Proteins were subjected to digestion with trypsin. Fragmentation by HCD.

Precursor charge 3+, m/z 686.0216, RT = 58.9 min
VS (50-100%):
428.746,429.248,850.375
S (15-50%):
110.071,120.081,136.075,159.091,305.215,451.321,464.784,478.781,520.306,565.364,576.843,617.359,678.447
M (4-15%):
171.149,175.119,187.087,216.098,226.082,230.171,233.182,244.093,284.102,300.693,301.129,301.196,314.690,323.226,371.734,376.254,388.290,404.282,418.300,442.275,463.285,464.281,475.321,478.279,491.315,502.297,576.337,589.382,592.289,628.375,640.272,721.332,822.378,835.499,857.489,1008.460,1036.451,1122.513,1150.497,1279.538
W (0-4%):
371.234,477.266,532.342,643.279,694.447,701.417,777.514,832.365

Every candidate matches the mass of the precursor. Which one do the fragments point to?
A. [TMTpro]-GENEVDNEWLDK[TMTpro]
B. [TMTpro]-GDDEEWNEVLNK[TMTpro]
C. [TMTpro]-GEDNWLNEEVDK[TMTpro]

B
Match counts for b and y ions: 1 for A, 11 for B and 1 for C.

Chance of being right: 0.99
Identified fragments: b5 at 850.38, imm. W at 159.09, y1 at 451.32, y2 at 565.36, y3 at 678.45, whole tag at 305.22, b4 at 721.33, b3 at 592.29, b6 at 1036.45, a5 at 822.38, a6 at 1008.46, b8 at 1279.54, b7 at 1150.50, y4 at 777.51, b2 at 477.27, b5-H2O at 832.37